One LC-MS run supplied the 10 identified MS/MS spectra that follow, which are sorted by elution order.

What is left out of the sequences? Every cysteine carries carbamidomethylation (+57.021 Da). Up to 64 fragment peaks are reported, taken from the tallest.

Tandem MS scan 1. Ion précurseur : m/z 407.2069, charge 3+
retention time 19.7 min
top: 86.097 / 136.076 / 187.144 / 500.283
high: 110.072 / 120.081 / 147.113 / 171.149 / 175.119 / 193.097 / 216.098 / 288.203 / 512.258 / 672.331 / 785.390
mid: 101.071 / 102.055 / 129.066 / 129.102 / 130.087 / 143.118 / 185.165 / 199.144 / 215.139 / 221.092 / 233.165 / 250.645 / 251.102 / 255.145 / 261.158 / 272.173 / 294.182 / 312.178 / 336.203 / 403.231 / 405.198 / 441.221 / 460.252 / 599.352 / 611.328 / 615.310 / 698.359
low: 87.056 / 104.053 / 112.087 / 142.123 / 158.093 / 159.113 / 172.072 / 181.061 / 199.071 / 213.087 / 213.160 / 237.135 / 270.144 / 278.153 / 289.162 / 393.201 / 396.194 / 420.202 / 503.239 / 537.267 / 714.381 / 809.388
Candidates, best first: {"TLGYSSVAEHR": "99%"}
Peak labels:
175.12	y1
312.18	y2
441.22	y3
512.26	y4
611.33	y5
698.36	y6
785.39	y7
393.20	y7++
503.24	y9++
215.14	b2
158.09	y1-NH3
187.14	a2
193.10	int(GY-CO)
221.09	int(GY)
251.10	int(YS)
86.10	imm(L/I)
102.06	imm(E)
110.07	imm(H)
112.09	imm(R-NH3)
136.08	imm(Y)

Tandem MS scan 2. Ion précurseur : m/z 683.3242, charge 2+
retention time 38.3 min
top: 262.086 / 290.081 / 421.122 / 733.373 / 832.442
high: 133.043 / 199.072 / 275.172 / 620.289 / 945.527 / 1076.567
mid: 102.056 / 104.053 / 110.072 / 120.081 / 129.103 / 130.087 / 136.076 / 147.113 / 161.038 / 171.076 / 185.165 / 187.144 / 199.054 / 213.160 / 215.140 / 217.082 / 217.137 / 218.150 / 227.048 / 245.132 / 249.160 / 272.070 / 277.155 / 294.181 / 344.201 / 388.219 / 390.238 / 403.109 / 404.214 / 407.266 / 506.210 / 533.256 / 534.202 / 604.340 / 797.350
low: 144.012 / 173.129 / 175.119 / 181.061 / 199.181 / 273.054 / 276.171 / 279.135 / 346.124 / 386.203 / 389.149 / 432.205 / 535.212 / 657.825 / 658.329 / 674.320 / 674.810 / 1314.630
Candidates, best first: {"CEMLVISEEGAK": "99%"}
Peak labels:
147.11	y1
218.15	y2
275.17	y3
404.21	y4
533.26	y5
620.29	y6
733.37	y7
832.44	y8
945.53	y9
1076.57	y10
290.08	b2
421.12	b3
534.20	b4
129.10	y1-H2O
130.09	y1-NH3
386.20	y4-H2O
272.07	b2-H2O
403.11	b3-H2O
133.04	a1
262.09	a2
506.21	a4
674.32	p-H2O++
674.81	p-NH3++
185.17	int(LV-CO)
199.07	int(SE-H2O)
213.16	int(LV)
217.08	int(SE)
217.14	int(ML-CO)
245.13	int(ML)
344.20	int(MLV)
346.12	int(SEE)
102.06	imm(E)
104.05	imm(M)

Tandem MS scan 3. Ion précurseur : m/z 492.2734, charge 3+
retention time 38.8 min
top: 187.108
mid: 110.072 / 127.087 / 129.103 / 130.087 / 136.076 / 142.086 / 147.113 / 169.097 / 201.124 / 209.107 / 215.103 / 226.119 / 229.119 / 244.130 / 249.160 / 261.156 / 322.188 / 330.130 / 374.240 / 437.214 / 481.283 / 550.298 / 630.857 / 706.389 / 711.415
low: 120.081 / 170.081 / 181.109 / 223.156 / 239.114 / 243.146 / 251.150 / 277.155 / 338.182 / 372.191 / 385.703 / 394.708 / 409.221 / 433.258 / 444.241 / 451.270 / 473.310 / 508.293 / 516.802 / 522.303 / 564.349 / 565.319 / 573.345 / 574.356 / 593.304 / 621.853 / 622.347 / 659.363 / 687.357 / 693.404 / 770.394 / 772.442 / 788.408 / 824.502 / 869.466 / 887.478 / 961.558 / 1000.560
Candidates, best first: {"DVDLAHIHTVINK": "99%"}
Peak labels:
147.11	y1
261.16	y2
374.24	y3
473.31	y4
574.36	y5
711.42	y6
824.50	y7
961.56	y8
481.28	y8++
516.80	y9++
573.35	y10++
630.86	y11++
215.10	b2
330.13	b3
129.10	y1-H2O
130.09	y1-NH3
243.15	y2-H2O
244.13	y2-NH3
693.40	y6-H2O
508.29	y9-NH3++
621.85	y11-H2O++
622.35	y11-NH3++
187.11	a2
201.12	int(TV)
223.16	int(HI-CO)
229.12	int(DL)
239.11	int(HT)
251.15	int(HI)
322.19	int(LAH)
338.18	int(HTV)
437.21	int(DLAH)
451.27	int(IHTV)
110.07	imm(H)

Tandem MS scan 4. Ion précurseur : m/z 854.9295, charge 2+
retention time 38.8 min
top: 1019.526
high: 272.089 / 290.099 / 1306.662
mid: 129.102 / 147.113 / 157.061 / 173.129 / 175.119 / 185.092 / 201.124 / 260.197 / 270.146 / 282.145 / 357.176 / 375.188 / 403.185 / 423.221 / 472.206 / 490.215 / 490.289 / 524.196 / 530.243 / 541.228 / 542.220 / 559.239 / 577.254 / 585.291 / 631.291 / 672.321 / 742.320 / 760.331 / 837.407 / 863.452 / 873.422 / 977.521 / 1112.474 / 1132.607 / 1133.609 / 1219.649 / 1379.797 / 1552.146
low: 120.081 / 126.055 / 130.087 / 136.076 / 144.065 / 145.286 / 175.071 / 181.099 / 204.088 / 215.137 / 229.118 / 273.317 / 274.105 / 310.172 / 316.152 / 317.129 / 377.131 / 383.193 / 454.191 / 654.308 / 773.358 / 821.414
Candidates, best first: {"SSDISSIPTTTETEIK": "99%"}
Peak labels:
147.11	y1
260.20	y2
490.29	y4
821.41	y7
1019.53	y9
1132.61	y10
1219.65	y11
1306.66	y12
175.07	b2
290.10	b3
403.19	b4
490.22	b5
577.25	b6
129.10	y1-H2O
130.09	y1-NH3
157.06	b2-H2O
272.09	b3-H2O
472.21	b5-H2O
559.24	b6-H2O
672.32	b7-H2O
375.19	a4
173.13	int(IS-CO)
201.12	int(IS)
229.12	int(DI)
316.15	int(SDI)
530.24	int(PTTTE)
631.29	int(PTTTET)

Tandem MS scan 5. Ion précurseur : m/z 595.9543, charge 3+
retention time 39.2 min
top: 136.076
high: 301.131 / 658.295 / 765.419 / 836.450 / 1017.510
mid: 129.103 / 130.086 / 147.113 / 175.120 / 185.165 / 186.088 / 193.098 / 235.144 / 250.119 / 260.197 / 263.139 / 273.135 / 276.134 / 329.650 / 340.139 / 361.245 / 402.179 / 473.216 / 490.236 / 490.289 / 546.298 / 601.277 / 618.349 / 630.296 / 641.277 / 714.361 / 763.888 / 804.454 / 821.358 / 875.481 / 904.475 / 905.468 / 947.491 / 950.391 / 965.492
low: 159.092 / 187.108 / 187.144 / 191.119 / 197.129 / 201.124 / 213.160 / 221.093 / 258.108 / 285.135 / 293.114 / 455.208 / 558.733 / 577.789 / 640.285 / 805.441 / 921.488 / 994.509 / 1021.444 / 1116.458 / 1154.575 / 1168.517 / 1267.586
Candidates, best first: {"HYTAQGYEAFQETLK": "99%"}
Peak labels:
147.11	y1
260.20	y2
361.25	y3
490.29	y4
618.35	y5
765.42	y6
836.45	y7
965.49	y8
301.13	b2
402.18	b3
473.22	b4
601.28	b5
658.30	b6
329.65	b6++
821.36	b7
950.39	b8
1021.44	b9
1168.52	b10
129.10	y1-H2O
130.09	y1-NH3
947.49	y8-H2O
455.21	b4-H2O
640.29	b6-H2O
641.28	b6-NH3
273.14	a2
630.30	a6
186.09	int(QG)
193.10	int(GY-CO)
221.09	int(GY)
258.11	int(QE)
276.13	int(FQ)
293.11	int(YE)
136.08	imm(Y)

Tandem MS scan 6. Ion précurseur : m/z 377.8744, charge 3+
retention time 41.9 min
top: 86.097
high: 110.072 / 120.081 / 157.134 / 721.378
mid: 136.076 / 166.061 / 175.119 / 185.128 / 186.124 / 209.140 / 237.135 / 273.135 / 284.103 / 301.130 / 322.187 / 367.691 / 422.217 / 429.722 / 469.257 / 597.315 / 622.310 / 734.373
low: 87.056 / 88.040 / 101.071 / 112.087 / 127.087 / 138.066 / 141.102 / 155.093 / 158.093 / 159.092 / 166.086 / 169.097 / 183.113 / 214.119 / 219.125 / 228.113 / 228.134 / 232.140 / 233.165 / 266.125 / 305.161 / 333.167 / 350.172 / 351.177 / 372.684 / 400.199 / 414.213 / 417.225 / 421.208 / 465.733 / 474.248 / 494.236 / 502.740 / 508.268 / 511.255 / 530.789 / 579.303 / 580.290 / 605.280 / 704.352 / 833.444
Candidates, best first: {"ALNVHQFFR": "99%"}
Peak labels:
175.12	y1
322.19	y2
469.26	y3
597.32	y4
734.37	y5
367.69	y5++
833.44	y6
417.23	y6++
474.25	y7++
530.79	y8++
185.13	b2
158.09	y1-NH3
305.16	y2-NH3
579.30	y4-H2O
580.29	y4-NH3
465.73	y7-NH3++
157.13	a2
186.12	int(NV-CO)
209.14	int(VH-CO)
214.12	int(NV)
228.13	int(LN)
237.14	int(VH)
266.13	int(HQ)
351.18	int(NVH)
86.10	imm(L/I)
87.06	imm(N)
101.07	imm(Q)
110.07	imm(H)
112.09	imm(R-NH3)
120.08	imm(F)

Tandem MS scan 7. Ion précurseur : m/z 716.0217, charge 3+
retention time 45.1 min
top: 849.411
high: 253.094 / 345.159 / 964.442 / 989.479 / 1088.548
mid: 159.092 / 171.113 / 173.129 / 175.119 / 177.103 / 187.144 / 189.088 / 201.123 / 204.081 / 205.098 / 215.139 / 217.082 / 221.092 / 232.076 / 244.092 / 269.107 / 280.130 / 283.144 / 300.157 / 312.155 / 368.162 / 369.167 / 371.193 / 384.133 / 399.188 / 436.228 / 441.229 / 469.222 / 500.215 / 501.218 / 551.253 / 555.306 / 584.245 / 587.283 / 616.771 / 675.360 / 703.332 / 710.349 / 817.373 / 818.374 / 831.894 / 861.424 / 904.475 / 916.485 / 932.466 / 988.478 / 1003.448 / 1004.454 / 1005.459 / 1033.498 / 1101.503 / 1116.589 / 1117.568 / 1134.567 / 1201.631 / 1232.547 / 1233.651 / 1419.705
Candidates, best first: {"GIEALNEGEVTEETEEIRK": "90%"}
Peak labels:
904.48	y7
1134.57	y9
1419.71	y12
710.35	y12++
831.89	y14++
988.48	y17++
171.11	b2
300.16	b3
371.19	b4

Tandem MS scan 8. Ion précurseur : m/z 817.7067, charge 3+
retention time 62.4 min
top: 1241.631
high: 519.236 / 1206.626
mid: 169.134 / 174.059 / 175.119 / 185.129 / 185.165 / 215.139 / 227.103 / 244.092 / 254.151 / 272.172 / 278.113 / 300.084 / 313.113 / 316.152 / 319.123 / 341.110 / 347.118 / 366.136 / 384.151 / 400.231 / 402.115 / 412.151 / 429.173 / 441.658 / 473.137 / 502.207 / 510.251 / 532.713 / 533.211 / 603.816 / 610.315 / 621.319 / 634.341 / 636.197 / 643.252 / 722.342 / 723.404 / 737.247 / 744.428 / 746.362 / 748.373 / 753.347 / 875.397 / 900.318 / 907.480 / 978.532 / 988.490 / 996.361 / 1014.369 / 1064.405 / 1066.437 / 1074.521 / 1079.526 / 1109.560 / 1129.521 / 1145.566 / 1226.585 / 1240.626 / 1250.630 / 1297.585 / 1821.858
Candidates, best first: {"CWSSDTYNPVPGVIENIPSCR": "99%"}
Peak labels:
175.12	y1
519.24	y4
746.36	y6
875.40	y7
988.49	y8
1241.63	y11
621.32	y11++
347.12	b2
737.25	b6
900.32	b7
1014.37	b8
502.21	y4-NH3
996.36	b8-H2O
319.12	a2
244.09	int(EN)
254.15	int(VPG)
278.11	int(YN)

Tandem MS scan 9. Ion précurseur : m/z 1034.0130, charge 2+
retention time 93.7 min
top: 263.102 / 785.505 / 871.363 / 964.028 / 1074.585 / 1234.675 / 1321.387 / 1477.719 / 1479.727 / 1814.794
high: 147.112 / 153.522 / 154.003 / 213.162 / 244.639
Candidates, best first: {"FDVDLDQCGTMILDALIK": "90%"}
Peak labels:
147.11	y1
785.51	y7
1234.68	y11
1477.72	y13
263.10	b2

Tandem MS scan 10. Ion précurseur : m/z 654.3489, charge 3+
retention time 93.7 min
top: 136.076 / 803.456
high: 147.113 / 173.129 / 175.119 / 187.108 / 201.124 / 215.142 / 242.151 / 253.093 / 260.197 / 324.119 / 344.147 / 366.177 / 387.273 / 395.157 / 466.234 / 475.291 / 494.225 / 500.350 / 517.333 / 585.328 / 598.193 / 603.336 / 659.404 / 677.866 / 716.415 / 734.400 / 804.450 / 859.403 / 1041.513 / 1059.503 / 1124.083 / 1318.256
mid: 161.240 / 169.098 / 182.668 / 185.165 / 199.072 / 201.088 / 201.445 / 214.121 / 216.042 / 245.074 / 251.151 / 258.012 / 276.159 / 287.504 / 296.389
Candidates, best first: {"(pyro)-QDPAVLHDLSVSLEDVLK": "99%"}
Peak labels:
147.11	y1
260.20	y2
603.34	y5
716.42	y6
803.46	y7
677.87	y12++
734.40	y13++
324.12	b3
395.16	b4
494.23	b5
859.40	b8
1059.50	b10
585.33	y5-H2O
1041.51	b10-H2O
199.07	a2
169.10	int(PA)
173.13	int(LS-CO)
187.11	int(SV)
201.12	int(LS)
251.15	int(LH)
253.09	int(HD)
344.15	int(EDV)
366.18	int(LHD)

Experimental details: Protease used: trypsin. The method of fragmentation was HCD.